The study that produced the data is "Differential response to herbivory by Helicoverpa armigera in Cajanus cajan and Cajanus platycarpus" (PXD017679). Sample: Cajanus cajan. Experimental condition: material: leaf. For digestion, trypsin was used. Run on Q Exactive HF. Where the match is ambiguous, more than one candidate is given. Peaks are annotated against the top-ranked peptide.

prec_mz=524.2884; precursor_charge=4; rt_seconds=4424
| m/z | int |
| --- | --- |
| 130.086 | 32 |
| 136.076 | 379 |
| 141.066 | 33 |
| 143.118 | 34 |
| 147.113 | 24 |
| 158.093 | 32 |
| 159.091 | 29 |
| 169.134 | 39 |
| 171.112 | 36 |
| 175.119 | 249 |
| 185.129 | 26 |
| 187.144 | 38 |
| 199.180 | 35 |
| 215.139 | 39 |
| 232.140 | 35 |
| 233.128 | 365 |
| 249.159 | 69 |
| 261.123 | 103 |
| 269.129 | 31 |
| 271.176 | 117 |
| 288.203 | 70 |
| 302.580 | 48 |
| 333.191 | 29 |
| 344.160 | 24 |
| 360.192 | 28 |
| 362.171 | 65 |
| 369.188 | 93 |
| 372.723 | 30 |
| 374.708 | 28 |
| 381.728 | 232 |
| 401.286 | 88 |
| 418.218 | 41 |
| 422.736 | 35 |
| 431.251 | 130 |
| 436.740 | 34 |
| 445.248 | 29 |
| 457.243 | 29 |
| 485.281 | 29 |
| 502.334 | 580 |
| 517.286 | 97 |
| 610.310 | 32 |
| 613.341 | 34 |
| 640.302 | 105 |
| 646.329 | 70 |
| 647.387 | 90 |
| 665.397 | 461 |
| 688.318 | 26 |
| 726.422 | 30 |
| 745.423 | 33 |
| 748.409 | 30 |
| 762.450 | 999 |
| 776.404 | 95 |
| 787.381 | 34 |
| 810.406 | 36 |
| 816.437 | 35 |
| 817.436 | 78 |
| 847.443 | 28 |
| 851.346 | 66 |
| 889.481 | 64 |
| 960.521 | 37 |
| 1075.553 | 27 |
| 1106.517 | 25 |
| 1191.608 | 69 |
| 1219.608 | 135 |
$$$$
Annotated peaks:
175.119,y1+ +R
288.203,y2+ +I
401.286,y3+ +I
502.334,y4+ +T
665.397,y5+ +Y
762.450,y6+ +P
381.728,y6++
485.281,b4+
613.341,b5+ +Q
776.404,b6+ +Y
889.481,b7+ +L
445.248,b7++
960.521,b8+ +A
1075.553,b9+ +D
1219.608,b11+ +SG
610.310,b11++
158.093,y1-NH3+
271.176,y2-NH3+
647.387,y5-H2O+
745.423,y6-NH3+
372.723,y6-H2O++
748.409,a6+
1191.608,a11+
143.118,GI-CO internal
171.112,GI internal
185.129,LA internal
187.144,TI-CO internal
215.139,TI internal
233.128,PY-CO internal
261.123,PY internal
344.160,PYT-H2O internal
362.171,PYT internal
457.243,KAEQ internal
136.076,imm(Y)
Proposed peptide: RKAEQYLADSGIPYTIIR (confident, 99%)
Mods: none
Formula: C94H152N26O28
Calculated monoisotopic mass: 2093.1269 Da
Cleavages seen: 13 of 17
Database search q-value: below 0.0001
Protein: NAD(P)-binding domain-containing protein (KK1_033582, A0A151RQS3)
Residues: 228-245
Taxon: Cajanus cajan